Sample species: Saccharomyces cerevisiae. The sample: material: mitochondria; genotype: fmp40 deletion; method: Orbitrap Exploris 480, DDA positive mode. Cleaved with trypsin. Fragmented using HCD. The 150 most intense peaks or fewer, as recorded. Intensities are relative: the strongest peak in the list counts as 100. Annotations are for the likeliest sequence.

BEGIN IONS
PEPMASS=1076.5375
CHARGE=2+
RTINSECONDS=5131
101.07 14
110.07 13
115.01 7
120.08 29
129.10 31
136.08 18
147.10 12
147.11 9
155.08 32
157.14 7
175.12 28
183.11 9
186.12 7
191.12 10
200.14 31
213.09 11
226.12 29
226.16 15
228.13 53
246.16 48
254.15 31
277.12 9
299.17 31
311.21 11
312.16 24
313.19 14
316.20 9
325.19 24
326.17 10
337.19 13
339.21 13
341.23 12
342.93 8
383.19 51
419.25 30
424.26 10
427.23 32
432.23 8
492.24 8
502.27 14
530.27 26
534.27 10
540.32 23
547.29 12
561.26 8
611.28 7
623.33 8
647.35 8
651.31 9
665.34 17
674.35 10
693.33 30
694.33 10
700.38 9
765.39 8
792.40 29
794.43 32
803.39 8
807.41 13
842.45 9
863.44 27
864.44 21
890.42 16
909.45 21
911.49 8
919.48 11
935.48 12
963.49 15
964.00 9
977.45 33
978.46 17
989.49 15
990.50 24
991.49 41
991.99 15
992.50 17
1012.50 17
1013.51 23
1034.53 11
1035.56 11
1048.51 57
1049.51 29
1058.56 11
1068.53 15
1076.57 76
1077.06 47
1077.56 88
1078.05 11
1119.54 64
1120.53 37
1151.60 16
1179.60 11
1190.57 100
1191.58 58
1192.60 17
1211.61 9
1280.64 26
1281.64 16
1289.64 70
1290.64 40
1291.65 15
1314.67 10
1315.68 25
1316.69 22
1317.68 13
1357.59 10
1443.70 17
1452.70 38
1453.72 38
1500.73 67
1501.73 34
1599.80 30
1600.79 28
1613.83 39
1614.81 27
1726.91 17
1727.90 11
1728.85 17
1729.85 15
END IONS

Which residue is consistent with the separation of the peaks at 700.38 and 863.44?
The spacing comes out at 163.06. That corresponds to tyrosine (Y), residue mass 163.06.

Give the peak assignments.
175.12 -> y1 +R | 246.16 -> y2 +A | 432.23 -> y4 +AD | 561.26 -> y5 +E | 674.35 -> y6 +I | 803.39 -> y7 +E | 890.42 -> y8 +S | 977.45 -> y9 +S | 1048.51 -> y10 +A | 1119.54 -> y11 +A | 1190.57 -> y12 +A | 1289.64 -> y13 +V | 1452.70 -> y14 +Y | 1599.80 -> y15 +F | 991.49 -> y19++ | 325.19 -> b4 | 424.26 -> b5 +V | 700.38 -> b7 +EF | 863.44 -> b8 +Y | 226.12 -> int APG | 254.15 -> int PGV | 313.19 -> int VAAA | 383.19 -> int PGVE | 530.27 -> int PGVEF | 693.33 -> int PGVEFY | 120.08 -> immonium F | 136.08 -> immonium Y | 694.33 -> int PGVEFY 13C | 864.44 -> b8 13C | 991.99 -> y19++ 13C | 992.50 -> y19++ 13C2 | 1049.51 -> y10 13C | 1191.58 -> y12 13C | 1290.64 -> y13 13C | 1291.65 -> y13 13C2

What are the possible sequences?
VAPGVEFYVAAASSEIEADAR
Conf.: near certain, 99%